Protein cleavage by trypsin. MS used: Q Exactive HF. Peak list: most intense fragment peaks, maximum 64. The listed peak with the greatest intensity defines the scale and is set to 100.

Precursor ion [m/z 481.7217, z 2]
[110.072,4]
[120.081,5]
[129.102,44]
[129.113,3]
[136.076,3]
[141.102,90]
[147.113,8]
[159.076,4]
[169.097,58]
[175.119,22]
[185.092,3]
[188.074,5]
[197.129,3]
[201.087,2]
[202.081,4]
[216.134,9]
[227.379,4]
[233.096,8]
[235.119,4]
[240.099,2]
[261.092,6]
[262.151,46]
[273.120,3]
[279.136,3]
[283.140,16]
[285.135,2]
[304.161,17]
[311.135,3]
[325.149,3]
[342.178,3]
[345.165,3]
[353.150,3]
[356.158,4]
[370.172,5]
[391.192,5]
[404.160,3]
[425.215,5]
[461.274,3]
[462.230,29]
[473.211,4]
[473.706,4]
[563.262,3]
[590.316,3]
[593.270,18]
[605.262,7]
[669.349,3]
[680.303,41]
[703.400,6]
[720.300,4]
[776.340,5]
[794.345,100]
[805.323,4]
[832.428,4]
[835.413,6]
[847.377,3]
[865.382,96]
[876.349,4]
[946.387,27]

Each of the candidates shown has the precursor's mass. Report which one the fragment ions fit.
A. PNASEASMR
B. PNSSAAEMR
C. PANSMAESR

Answer C: PANSMAESR.

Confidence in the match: 99%
Matched peaks: y7 (794.345), y8 (865.382), a2 (141.102), b2 (169.097), y2 (262.151), y6 (680.303), y4 (462.230), y1 (175.119), y5 (593.270), b3 (283.140), y3 (391.192), b4 (370.172), y7-H2O (776.340), int(NS) (202.081), precursor-NH3²⁺ (473.211), int(ANS) (273.120), y8-H2O (847.377), int(ANSM) (404.160), Imm-R (129.113), a4 (342.178), int(AE) (201.087)